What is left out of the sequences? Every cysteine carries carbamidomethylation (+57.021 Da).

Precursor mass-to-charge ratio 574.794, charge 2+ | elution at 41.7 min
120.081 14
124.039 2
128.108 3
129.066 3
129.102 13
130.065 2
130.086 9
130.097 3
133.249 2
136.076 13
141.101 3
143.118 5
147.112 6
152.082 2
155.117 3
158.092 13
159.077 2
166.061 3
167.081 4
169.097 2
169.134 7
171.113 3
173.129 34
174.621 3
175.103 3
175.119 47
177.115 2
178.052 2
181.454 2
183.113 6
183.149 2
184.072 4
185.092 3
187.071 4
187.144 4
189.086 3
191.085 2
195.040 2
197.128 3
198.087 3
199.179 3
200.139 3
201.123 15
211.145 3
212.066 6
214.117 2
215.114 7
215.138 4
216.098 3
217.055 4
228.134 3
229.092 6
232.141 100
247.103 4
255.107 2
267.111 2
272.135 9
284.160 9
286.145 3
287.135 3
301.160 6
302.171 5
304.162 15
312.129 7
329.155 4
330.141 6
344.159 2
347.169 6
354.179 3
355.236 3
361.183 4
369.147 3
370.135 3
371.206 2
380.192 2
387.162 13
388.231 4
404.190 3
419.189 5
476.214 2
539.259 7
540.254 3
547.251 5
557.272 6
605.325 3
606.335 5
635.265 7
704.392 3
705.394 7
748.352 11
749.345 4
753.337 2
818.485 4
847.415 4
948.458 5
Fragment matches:
y1 +R	175.119
y2 +E	304.162
y3 +D	419.189
y5 +TD	635.265
y6 +I	748.352
y7 +V	847.415
y8 +T	948.458
b2 +SL	201.123
b3 +T	302.171
y1-NH3	158.092
y2-NH3	287.135
b2-H2O	183.113
b3-H2O	284.160
a2	173.129
Putative IDs:
- SLTVITDDER, firm, 99%
Modified residues: none | Chemical formula: C47H81N13O20 | Calculated mass: 1147.5721 Da | Matched intensity: 29% | Cleavages seen: 7 of 9 | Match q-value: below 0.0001 | From protein: Iron ABC transporter, ATP-binding protein (sitB, B4ETJ8) | Protein positions: 263-272 | Organism: Proteus mirabilis | Residues the ladder does not order: S1-L2, T6-D7

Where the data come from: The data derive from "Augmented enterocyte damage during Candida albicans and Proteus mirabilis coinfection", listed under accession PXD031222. Species in the dataset: Candida albicans and Proteus mirabilis HI4320. Digestion of the proteins employed trypsin. Tandem mass spectra were obtained on Q Exactive HF.